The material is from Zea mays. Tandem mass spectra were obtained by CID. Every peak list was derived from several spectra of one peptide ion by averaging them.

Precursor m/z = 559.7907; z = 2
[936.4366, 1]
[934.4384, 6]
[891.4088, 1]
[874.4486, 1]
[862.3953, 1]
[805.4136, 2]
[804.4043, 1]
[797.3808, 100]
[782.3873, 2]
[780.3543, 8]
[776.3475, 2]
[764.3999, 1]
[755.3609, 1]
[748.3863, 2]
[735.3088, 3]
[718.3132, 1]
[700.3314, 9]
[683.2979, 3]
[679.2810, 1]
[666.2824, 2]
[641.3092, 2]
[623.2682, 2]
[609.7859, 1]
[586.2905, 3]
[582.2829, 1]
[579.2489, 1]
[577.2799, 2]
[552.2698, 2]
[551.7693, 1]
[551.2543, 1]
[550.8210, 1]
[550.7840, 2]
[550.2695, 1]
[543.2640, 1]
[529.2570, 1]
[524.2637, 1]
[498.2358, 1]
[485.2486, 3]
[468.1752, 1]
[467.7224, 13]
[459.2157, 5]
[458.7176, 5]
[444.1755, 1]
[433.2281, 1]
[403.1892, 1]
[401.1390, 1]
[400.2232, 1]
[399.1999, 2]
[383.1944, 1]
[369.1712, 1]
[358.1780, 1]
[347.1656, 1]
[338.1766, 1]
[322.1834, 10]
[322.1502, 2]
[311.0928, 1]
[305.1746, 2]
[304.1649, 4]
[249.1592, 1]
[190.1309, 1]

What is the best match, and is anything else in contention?
ALHPNTFYR [99%]

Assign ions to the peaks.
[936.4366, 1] none
[934.4384, 6] y7
[891.4088, 1] none
[874.4486, 1] none
[862.3953, 1] none
[805.4136, 2] none
[804.4043, 1] none
[797.3808, 100] y6
[782.3873, 2] none
[780.3543, 8] y6-NH3
[776.3475, 2] none
[764.3999, 1] none
[755.3609, 1] none
[748.3863, 2] none
[735.3088, 3] none
[718.3132, 1] none
[700.3314, 9] y5
[683.2979, 3] y5-NH3
[679.2810, 1] none
[666.2824, 2] none
[641.3092, 2] none
[623.2682, 2] int(PNTFY)
[609.7859, 1] none
[586.2905, 3] y4
[582.2829, 1] none
[579.2489, 1] none
[577.2799, 2] none
[552.2698, 2] none
[551.7693, 1] none
[551.2543, 1] none
[550.8210, 1] none
[550.7840, 2] prec-H2O^2
[550.2695, 1] none
[543.2640, 1] none
[529.2570, 1] none
[524.2637, 1] y8^2
[498.2358, 1] none
[485.2486, 3] y3
[468.1752, 1] none
[467.7224, 13] y7^2
[459.2157, 5] y7-NH3^2
[458.7176, 5] y7-H2O^2
[444.1755, 1] none
[433.2281, 1] none
[403.1892, 1] none
[401.1390, 1] none
[400.2232, 1] none
[399.1999, 2] y6^2
[383.1944, 1] none
[369.1712, 1] none
[358.1780, 1] none
[347.1656, 1] none
[338.1766, 1] y2
[322.1834, 10] b3
[322.1502, 2] none
[311.0928, 1] none
[305.1746, 2] none
[304.1649, 4] none
[249.1592, 1] none
[190.1309, 1] none

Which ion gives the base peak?
The peak at m/z 797.3808 is y6: the last 6 residues (PNTFYR), charge 1+.

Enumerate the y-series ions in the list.
y2, y3, y4, y5, y6, y7 and y8.

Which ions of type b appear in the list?
b3.